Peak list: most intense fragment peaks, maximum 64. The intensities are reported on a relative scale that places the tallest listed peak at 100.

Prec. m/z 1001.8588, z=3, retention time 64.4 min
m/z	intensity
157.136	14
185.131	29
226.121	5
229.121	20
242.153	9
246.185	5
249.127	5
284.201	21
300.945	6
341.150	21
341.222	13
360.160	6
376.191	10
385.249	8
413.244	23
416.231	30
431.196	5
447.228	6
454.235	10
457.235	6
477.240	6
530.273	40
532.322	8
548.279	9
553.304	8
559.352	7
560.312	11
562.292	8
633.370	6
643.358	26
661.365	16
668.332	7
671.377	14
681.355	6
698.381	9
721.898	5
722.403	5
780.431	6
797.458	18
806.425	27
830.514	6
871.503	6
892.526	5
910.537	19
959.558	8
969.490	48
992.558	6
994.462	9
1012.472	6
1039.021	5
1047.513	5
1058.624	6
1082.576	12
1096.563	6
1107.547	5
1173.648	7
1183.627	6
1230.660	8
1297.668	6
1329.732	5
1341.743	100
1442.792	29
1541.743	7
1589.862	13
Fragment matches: 416.231: y4, 530.273: y5, 643.358: y6, 806.425: y7, 969.490: y8, 1082.576: y9, 1183.627: y10, 1297.668: y11, 1541.743: y13, 242.153: b2, 341.222: b3, 698.381: b6, 797.458: b7, 910.537: b8, 681.355: b6-17, 780.431: b7-17, 892.526: b8-18, 341.150: int PQD, 454.235: int LPQD, 457.235: int VIDE, 553.304: int PQDLV, 668.332: int PQDLVD
Leading candidate: QLVIDEVLPQDLVDENTIYYINPSGR
Reliability: near certain
Modifications: none; Calculated monoisotopic mass: 3002.5237 Da; Mass error: +10.3 ppm; Explained intensity: 41%; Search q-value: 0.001; From protein: S-adenosylmethionine synthase (metK, A0A9Q3XTL1); Protein positions: 207-232; Protein's organism: Leuconostoc gasicomitatum; Observed mass: 3002.555 Da; Order not fixed by the main ion series: Q1-L2, I4-E6, P9-V13, D14-E15, P23-R26

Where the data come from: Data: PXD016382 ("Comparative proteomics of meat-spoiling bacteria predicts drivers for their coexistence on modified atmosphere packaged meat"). The sample: material: bacterial cells; medium: meat simulation medium; time: exponential growth phase. Enzyme used for proteolysis: trypsin. Acquisition details: instrument Q Exactive HF-X, fragmentation HCD.